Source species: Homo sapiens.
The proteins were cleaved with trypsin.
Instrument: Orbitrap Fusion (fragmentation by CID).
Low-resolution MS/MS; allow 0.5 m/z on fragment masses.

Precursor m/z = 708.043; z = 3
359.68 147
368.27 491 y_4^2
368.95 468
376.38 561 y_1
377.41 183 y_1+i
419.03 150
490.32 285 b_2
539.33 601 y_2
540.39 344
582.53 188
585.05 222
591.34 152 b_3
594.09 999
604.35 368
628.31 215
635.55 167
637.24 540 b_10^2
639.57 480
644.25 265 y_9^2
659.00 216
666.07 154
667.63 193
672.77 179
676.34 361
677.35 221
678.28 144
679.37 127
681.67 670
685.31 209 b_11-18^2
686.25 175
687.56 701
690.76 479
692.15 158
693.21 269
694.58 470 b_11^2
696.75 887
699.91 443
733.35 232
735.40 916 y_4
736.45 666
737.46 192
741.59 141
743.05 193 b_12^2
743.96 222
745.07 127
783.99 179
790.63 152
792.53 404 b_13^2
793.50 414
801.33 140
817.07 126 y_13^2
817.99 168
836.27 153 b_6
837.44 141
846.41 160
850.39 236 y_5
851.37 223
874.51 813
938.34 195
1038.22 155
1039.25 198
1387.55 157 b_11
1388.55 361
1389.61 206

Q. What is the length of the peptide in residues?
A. 15 residues.

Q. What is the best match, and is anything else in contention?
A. (+229.16)-FITSSASDFSDPVYK(+229.16)
Confidence: 0.99